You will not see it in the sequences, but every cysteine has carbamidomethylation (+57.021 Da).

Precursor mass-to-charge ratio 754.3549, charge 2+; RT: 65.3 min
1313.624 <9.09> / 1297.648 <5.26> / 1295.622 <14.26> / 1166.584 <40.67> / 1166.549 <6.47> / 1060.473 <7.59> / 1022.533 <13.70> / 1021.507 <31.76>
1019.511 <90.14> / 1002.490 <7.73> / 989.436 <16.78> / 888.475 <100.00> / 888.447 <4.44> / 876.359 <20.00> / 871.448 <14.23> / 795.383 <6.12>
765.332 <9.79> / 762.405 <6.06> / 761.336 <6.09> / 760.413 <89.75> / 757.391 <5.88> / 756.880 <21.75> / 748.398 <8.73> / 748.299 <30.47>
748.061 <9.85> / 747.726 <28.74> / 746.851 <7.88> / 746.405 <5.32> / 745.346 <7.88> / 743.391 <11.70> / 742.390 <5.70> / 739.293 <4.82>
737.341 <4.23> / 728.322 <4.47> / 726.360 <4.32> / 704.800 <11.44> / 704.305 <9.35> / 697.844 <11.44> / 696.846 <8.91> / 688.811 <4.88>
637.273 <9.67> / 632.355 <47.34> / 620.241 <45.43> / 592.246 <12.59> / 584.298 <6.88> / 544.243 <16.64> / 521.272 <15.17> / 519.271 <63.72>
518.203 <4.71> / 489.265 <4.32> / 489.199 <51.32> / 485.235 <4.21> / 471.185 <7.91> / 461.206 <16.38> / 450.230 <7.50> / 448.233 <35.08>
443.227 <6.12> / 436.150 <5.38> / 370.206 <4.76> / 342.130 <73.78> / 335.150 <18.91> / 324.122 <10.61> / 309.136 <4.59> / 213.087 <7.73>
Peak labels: {"y2": 335.150, "y3": 448.233, "y4": 519.271, "y5": 632.355, "y6": 760.413, "y7": 888.475, "y8": 1019.511, "y9": 1166.584, "y10": 1295.622, "y11++": 696.846, "b2": 213.087, "b3": 342.130, "b4": 489.199, "b5": 620.241, "b6": 748.299, "b7": 876.359, "b8": 989.436, "b9": 1060.473, "y6-NH3": 743.391, "y7-NH3": 871.448, "y8-NH3": 1002.490, "b3-H2O": 324.122, "b4-H2O": 471.185, "a4": 461.206, "a5": 592.246, "precursor-H2O++": 745.346}
Proposed sequence: DPEFMQQLAICR (99%)
Modifications: only the fixed ones
Chemical formula: C64H102N18O20S2
Monoisotopic mass: 1506.6959 Da
Bonds covered: 10 of 11
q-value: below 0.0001
Precursor neutral mass: 1506.695 Da
Order not shown by the fragments: C11-R12

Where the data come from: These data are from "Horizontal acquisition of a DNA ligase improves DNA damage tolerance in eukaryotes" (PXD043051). The sample analysed here came from Adineta vaga. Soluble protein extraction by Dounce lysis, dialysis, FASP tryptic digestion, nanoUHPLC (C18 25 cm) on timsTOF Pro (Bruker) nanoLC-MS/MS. The sample: material: whole animal soluble protein extract. For digestion, trypsin was used. The instrument used was timsTOF Pro.